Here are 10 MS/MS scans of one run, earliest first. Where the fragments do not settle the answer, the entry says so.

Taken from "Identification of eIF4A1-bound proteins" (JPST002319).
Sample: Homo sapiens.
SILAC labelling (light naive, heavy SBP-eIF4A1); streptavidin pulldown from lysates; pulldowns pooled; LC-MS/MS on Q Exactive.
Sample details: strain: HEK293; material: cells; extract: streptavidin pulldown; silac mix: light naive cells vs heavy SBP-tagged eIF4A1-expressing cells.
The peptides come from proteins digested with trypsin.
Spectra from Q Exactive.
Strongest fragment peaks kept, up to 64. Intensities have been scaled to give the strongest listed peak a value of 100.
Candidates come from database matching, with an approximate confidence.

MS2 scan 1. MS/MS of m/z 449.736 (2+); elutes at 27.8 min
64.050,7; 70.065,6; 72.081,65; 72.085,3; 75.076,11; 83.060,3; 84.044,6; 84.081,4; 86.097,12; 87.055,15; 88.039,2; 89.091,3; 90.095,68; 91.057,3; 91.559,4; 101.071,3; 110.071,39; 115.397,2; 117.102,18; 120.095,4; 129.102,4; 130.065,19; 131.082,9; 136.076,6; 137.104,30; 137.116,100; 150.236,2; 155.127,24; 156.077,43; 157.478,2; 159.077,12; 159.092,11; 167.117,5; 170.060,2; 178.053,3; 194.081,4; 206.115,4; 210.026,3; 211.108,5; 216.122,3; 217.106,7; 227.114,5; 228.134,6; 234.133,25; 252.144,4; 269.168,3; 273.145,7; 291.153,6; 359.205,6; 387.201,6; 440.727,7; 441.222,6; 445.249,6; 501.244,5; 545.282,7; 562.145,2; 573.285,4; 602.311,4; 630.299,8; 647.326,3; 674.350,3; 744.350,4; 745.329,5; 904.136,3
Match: R(+10.01)GYWGNK(+8.01)
Posterior probability: 55%
Alternative assignments: anything else - 45%
Annotation: Imm-N at 87.055 | Imm-Y at 136.076 | y(1)-H2O at 137.116 | y(1) at 155.127 | Imm-W at 159.092 | y(2)-NH3 at 252.144 | y(2) at 269.168 | a(3) at 359.205 | b(3) at 387.201 | parent-H2O(2+) at 440.727 | parent-NH3(2+) at 441.222 | a(4) at 545.282 | b(4) at 573.285 | a(5) at 602.311 | b(5) at 630.299 | b(6) at 744.350

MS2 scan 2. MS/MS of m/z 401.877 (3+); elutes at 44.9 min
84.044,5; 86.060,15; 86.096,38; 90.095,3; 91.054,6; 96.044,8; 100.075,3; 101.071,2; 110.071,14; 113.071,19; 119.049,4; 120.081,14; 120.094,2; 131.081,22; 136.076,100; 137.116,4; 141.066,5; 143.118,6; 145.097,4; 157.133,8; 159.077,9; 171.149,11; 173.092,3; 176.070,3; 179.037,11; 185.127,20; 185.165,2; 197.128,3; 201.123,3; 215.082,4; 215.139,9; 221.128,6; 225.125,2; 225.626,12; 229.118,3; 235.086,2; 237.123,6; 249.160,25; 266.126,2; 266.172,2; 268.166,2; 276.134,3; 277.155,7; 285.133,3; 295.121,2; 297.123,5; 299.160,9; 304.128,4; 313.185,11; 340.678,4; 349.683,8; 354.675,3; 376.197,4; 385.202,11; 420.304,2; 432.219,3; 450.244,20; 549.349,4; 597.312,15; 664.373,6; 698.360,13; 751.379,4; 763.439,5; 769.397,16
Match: GTYLATFHQR(+10.01)
Posterior probability: 99%
Annotation: Imm-Q-NH3 at 84.044 | Imm-L/I at 86.096 | Imm-Q at 101.071 | Imm-H at 110.071 | Imm-F at 120.081 | a(2) at 131.081 | Imm-Y at 136.076 | b(2)-H2O at 141.066 | int(AT-CO) at 145.097 | b(2) at 159.077 | int(AT) at 173.092 | y(1) at 185.127 | y(3)(2+) at 225.626 | int(YL-CO) at 249.160 | int(HQ) at 266.126 | int(YL) at 277.155 | int(FH) at 285.133 | y(4)(2+) at 299.160 | b(3)-H2O at 304.128 | y(2) at 313.185 | y(5)-H2O(2+) at 340.678 | y(5)(2+) at 349.683 | y(6)-H2O(2+) at 376.197 | y(6)(2+) at 385.202 | y(3) at 450.244 | y(4) at 597.312 | y(5) at 698.360 | y(6)-H2O at 751.379 | y(6) at 769.397

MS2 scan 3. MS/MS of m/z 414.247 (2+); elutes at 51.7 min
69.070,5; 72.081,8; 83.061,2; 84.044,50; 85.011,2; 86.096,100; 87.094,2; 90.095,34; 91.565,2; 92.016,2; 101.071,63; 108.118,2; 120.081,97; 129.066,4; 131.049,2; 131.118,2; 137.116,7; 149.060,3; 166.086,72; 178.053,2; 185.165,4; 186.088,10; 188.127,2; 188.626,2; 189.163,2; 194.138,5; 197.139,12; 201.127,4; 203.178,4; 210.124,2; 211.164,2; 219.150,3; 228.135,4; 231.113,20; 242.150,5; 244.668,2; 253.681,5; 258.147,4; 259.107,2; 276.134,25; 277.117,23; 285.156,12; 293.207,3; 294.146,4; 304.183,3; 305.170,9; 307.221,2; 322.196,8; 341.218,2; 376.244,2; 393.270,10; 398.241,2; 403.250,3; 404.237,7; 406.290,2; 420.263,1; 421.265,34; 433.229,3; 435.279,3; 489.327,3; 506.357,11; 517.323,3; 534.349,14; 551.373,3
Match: K(+8.01)GQVIQF
Posterior probability: 99%
Annotation: Imm-V at 72.081 | Imm-Q-NH3 at 84.044 | Imm-L/I at 86.096 | Imm-Q at 101.071 | Imm-F at 120.081 | y(1) at 166.086 | int(GQ) at 186.088 | b(2) at 194.138 | int(QV) at 228.135 | int(IQ) at 242.150 | y(2)-H2O at 276.134 | y(2)-NH3 at 277.117 | int(GQV) at 285.156 | y(2) at 294.146 | b(3)-H2O at 304.183 | b(3)-NH3 at 305.170 | b(3) at 322.196 | int(QVI) at 341.218 | a(4) at 393.270 | int(GQVI) at 398.241 | b(4)-H2O at 403.250 | b(4)-NH3 at 404.237 | b(4) at 421.265 | a(5) at 506.357 | b(5)-NH3 at 517.323 | b(5) at 534.349

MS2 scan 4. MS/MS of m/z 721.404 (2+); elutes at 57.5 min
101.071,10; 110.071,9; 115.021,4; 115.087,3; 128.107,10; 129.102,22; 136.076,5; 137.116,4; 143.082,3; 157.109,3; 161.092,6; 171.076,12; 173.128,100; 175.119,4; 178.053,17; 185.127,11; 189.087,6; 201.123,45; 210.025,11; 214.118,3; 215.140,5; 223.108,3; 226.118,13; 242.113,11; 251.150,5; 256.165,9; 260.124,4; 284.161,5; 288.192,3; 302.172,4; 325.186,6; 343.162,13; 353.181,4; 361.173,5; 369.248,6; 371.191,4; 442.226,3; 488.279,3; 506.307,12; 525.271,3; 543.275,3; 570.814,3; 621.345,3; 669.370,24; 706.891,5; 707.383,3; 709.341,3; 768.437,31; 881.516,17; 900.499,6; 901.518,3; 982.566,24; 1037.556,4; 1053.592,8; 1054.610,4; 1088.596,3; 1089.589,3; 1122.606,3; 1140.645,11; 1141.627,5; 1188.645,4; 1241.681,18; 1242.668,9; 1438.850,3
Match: TVTSATIVYHLAR(+10.01)
Posterior probability: 99%
Annotation: Imm-H at 110.071 | Imm-Y at 136.076 | int(TS-CO) at 161.092 | int(TS-H2O) at 171.076 | a(2) at 173.128 | y(1) at 185.127 | int(TS) at 189.087 | b(2) at 201.123 | int(TI) at 215.140 | int(TSA-H2O) at 242.113 | int(HL) at 251.150 | y(2) at 256.165 | int(TSA) at 260.124 | b(3)-H2O at 284.161 | b(3) at 302.172 | int(TSAT) at 361.173 | y(3) at 369.248 | b(4)-H2O at 371.191 | b(5)-H2O at 442.226 | y(4) at 506.307 | b(6)-H2O at 543.275 | y(10)(2+) at 570.814 | y(11)(2+) at 621.345 | y(5) at 669.370 | y(6) at 768.437 | y(7) at 881.516 | y(8) at 982.566 | y(9) at 1053.592 | y(10) at 1140.645 | y(11) at 1241.681

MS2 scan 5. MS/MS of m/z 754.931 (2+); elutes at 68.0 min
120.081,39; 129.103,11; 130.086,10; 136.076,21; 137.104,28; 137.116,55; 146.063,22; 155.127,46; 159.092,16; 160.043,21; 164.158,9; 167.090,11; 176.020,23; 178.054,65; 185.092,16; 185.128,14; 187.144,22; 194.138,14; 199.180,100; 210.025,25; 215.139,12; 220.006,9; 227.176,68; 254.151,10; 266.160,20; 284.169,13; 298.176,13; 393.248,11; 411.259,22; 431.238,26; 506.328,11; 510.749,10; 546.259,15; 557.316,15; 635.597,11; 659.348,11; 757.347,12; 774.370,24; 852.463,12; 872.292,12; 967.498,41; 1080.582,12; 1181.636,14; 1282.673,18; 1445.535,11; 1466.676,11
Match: LLTTIGK(+8.01)DLDFEK(+8.01)
Posterior probability: 99%
Annotation: Imm-F at 120.081 | y(1)-H2O at 137.116 | y(1) at 155.127 | int(LT-CO) at 187.144 | int(GK(+8.01)) at 194.138 | a(2) at 199.180 | int(LT) at 215.139 | b(2) at 227.176 | y(2)-H2O at 266.160 | y(2) at 284.169 | b(4)-H2O at 411.259 | y(3) at 431.238 | y(4) at 546.259 | y(5) at 659.348 | y(6)-NH3 at 757.347 | y(6) at 774.370 | y(8) at 967.498 | y(9) at 1080.582 | y(10) at 1181.636 | y(11) at 1282.673

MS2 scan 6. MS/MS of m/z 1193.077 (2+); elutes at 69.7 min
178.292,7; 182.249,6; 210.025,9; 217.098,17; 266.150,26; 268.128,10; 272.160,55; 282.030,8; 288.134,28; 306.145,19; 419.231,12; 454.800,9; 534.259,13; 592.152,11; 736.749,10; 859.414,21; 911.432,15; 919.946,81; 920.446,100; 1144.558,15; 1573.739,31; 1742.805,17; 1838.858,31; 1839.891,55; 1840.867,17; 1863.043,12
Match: FSALQPPAPSGSTPSTPVEFDSR(+10.01)
Posterior probability: 90%
Annotation: b(2)-H2O at 217.098 | int(PPA) at 266.150 | y(2) at 272.160 | b(3)-H2O at 288.134 | b(3) at 306.145 | b(4) at 419.231 | y(4) at 534.259 | y(7) at 859.414 | y(18)-NH3(2+) at 911.432 | y(18)(2+) at 919.946 | y(18)(2+) isotope at 920.446 | y(10) at 1144.558 | y(15) at 1573.739 | y(18) at 1838.858

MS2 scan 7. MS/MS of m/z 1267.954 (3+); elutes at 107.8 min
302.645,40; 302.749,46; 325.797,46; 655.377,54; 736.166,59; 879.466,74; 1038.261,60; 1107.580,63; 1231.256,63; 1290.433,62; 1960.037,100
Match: EMAQYASNITSVLC(+57.02)QFPSQQIANILDSHAATLNR(+10.01)
Posterior probability: 60%
Alternative assignments: anything else - 40%
Annotation: y(6) at 655.377 | y(8) at 879.466 | y(10) at 1107.580

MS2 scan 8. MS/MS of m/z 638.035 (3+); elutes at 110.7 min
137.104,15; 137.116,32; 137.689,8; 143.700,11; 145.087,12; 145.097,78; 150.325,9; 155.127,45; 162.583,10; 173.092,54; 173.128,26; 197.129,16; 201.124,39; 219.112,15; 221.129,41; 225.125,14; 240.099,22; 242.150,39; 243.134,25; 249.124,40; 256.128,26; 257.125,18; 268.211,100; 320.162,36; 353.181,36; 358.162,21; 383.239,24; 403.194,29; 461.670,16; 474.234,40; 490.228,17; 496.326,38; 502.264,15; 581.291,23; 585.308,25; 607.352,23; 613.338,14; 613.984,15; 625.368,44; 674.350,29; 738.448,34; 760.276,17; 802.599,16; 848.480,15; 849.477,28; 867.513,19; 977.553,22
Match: TATFAISILQQIELDLK(+8.01)
Posterior probability: 90%
Annotation: y(1)-H2O at 137.116 | a(2) at 145.097 | y(1) at 155.127 | b(2) at 173.092 | int(IS-CO) at 173.128 | int(IS) at 201.124 | int(FA) at 219.112 | int(TF-CO) at 221.129 | int(IE-H2O) at 225.125 | int(LQ) at 242.150 | int(IE) at 243.134 | int(TF) at 249.124 | b(3)-H2O at 256.128 | int(QQ) at 257.125 | y(2) at 268.211 | int(ATF) at 320.162 | int(ELD) at 358.162 | y(3) at 383.239 | b(4)-H2O at 403.194 | b(5)-H2O at 474.234 | y(4) at 496.326 | y(5)-H2O at 607.352 | y(5) at 625.368 | b(7)-H2O at 674.350 | y(6) at 738.448 | y(7)-NH3 at 849.477

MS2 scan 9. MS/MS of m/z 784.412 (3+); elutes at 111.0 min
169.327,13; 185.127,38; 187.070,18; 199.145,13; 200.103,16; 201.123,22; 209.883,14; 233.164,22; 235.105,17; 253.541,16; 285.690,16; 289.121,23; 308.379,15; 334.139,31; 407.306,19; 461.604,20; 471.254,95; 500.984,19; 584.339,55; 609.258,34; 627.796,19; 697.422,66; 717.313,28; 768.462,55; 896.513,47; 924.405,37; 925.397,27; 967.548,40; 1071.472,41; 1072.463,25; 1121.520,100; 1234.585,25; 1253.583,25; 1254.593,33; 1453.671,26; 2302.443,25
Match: DGADIHSDLFISIAQALLGGTAR(+10.01)
Posterior probability: 90%
Annotation: y(1) at 185.127 | int(AD) at 187.070 | int(AQ) at 200.103 | int(IS) at 201.123 | y(5) at 471.254 | y(6) at 584.339 | b(6) at 609.258 | y(7) at 697.422 | y(8) at 768.462 | y(9) at 896.513 | b(9) at 924.405 | y(10) at 967.548 | b(10) at 1071.472 | b(12)-H2O at 1253.583 | b(12)-H2O isotope at 1254.593

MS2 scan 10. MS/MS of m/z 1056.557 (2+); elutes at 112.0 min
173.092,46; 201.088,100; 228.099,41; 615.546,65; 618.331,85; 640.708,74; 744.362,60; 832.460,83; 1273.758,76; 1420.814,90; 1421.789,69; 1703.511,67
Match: EAVSSAFFSLLQTLSTQFK(+8.01)
Posterior probability: 60%
Alternative assignments: anything else - 40%
Annotation: a(2) at 173.092 | b(2) at 201.088 | y(5) at 618.331 | y(7) at 832.460 | y(12) at 1420.814